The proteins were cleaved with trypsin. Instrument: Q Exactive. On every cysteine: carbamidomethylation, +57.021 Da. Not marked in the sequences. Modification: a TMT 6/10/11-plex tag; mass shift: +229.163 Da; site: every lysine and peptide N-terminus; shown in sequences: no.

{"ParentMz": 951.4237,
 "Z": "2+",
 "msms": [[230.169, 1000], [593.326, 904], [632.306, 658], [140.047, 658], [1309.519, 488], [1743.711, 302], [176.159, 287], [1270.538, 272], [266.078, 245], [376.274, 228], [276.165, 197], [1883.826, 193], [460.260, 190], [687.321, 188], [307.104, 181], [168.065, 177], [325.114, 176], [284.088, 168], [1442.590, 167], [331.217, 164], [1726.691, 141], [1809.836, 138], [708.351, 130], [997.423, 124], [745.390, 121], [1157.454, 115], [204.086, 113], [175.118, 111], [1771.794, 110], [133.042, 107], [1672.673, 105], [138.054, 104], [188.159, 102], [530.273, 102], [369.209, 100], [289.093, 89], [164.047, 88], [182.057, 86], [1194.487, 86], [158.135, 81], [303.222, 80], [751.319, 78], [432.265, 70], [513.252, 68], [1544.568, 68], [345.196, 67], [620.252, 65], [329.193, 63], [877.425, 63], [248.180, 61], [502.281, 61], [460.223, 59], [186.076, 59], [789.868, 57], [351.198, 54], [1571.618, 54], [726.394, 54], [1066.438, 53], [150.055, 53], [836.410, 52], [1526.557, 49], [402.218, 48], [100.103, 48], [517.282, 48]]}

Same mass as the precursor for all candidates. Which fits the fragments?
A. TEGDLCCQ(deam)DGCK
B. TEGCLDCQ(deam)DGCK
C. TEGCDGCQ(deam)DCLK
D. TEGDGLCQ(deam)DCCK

(A)

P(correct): 99%
Fragment ions:
376.274  y1+
593.326  y3+
708.351  y4+
997.423  y6+
1157.454  y7+
1270.538  y8+
1442.590  y10+
1571.618  y11+
331.217  b1+
460.260  b2+
517.282  b3+
632.306  b4+
745.390  b5+
1194.487  b8+
1309.519  b9+
1526.557  b11+
303.222  a1+
432.265  a2+
133.042  immonium C(cam)
230.169  cleaved tag